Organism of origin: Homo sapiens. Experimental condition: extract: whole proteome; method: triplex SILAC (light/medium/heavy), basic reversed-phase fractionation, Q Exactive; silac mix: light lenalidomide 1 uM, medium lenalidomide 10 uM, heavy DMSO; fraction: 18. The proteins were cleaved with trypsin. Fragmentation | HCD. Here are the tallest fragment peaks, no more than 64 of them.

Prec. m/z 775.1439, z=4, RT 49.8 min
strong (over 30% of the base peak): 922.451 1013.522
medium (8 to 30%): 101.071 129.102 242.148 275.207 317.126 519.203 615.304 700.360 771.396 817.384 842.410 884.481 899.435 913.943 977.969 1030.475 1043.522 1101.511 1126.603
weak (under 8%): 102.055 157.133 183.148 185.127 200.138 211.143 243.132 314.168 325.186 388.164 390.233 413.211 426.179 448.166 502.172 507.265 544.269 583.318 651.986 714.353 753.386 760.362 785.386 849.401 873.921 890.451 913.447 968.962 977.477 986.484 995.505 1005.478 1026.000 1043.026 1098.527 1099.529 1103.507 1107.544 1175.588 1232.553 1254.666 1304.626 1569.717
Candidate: AKTQDGVALEIQPLNSQEGIDNEEKDKK (99%)
Molecular formula: C130H217N37O50
Calculated mass: 3096.5575 Da
Intensity explained: 72%
Protein match: Plasma membrane calcium-transporting ATPase 4 (ATP2B4, P23634)
Protein positions: 313-340
Protein's organism: Homo sapiens
Precursor neutral mass: 3096.546 Da
Order not fixed by the main ion series: A1-K2, T3-D5, G6-V7, S16-Q17, G19-I20, N22-K25
Fragment ions: y2 (275.207) | y3 (390.233) | y7 (890.451) | y8 (1005.478) | y10 (1175.588) | y11 (1304.626) | y13^2+ (760.362) | y14^2+ (817.384) | y15^2+ (873.921) | y16^2+ (922.451) | y16^3+ (615.304) | y17^2+ (986.484) | y18^2+ (1043.026) | y19^2+ (1107.544) | b2 (200.138) | b5 (544.269) | b7 (700.360) | b8 (771.396) | b9 (884.481) | b10 (1013.522) | b10^2+ (507.265) | b11 (1126.603) | b12 (1254.666) | y1-H2O (129.102) | y16-H2O^2+ (913.447) | y16-NH3^2+ (913.943) | y17-H2O^2+ (977.477) | y17-NH3^2+ (977.969) | b8-H2O (753.386) | b10-H2O (995.505) | internal-AL-CO (157.133) | internal-PL-CO (183.148) | internal-AL (185.127) | internal-PL (211.143) | internal-IQ (242.148) | internal-LE (243.132) | internal-ALE (314.168) | internal-PLN (325.186) | imm Q (101.071) | imm E (102.055) | y18^2+ isotope (1043.522)